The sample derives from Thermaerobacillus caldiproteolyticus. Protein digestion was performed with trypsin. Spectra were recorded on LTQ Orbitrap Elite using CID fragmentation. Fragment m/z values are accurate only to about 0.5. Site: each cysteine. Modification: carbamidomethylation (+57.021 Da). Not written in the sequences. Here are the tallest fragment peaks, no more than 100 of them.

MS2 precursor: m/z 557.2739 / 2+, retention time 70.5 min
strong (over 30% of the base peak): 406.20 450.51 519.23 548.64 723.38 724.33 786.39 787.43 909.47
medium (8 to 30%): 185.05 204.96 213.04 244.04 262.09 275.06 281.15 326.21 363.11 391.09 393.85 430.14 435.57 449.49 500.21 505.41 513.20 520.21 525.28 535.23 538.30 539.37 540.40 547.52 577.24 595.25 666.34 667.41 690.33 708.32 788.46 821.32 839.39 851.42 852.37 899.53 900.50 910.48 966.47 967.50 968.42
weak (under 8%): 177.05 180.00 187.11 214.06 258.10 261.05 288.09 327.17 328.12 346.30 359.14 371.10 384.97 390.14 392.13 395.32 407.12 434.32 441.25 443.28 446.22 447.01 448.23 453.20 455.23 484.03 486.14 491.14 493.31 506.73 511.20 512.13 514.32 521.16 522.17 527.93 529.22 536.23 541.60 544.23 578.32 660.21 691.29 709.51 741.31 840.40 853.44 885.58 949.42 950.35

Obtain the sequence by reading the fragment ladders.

The neutral mass calculated from the precursor m/z 557.2739 and charge 2+ is 1112.533 Da.

Series: y; read from: C-terminus; start: water plus a proton (19.018):
y2 275.06: +256.04 = possibly K/Q + K/Q
y3 406.20: +131.14 = M
y4 519.23: +113.03 = L/I
y5 666.34: +147.11 = F
y6 723.38: +57.04 = G
y7 852.37: +128.99 = E
y8 909.47: +57.10 = G
y9 966.47: +57.00 = G
How far from the last y ion to MH+? 147.07 = F

Starting from a proton (1.007), the b series reads from the N-terminus:
b2 204.96: +203.95 = tentatively F + G, or G + M(+15.99), order unknown
b3 262.09: +57.13 = G
b4 391.09: +129.00 = E
b5 448.23: +57.14 = G
b6 595.25: +147.02 = F
b7 708.32: +113.07 = L/I
b8 839.39: +131.07 = M
MH+ minus water minus the last b ion: 256.14 = possibly K/Q + K/Q

Putting the steps together: FGGEGFLM[256.04]. This is not a full sequence. Each L may be isoleucine.

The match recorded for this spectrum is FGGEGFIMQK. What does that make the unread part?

256.04 Da is QK, whose residues add up to 256.154.
Its calculated mass is 1112.532 Da, and the precursor gives 1112.533.

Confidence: almost certain
Fragment matches:
- a2, 177.05
- b2-H2O, 187.11
- b2, 204.96
- b3-H2O, 244.04
- y2-NH3, 258.10
- b3, 262.09
- y2, 275.06
- a4, 363.11
- b4, 391.09
- b4 13C, 392.13
- y3, 406.20
- y3 13C, 407.12
- b5-H2O, 430.14
- b5, 448.23
- y8++, 455.23
- y4, 519.23
- y4 13C, 520.21
- prec-H2O++, 548.64
- b6-H2O, 577.24
- b6-H2O 13C, 578.32
- b6, 595.25
- y5, 666.34
- y5 13C, 667.41
- b7-H2O, 690.33
- b7-H2O 13C, 691.29
- b7, 708.32
- b7 13C, 709.51
- y6, 723.38
- y6 13C, 724.33
- b8-H2O, 821.32
- b8, 839.39
- b8 13C, 840.40
- y7, 852.37
- y7 13C, 853.44
- y8, 909.47
- y8 13C, 910.48
- y9, 966.47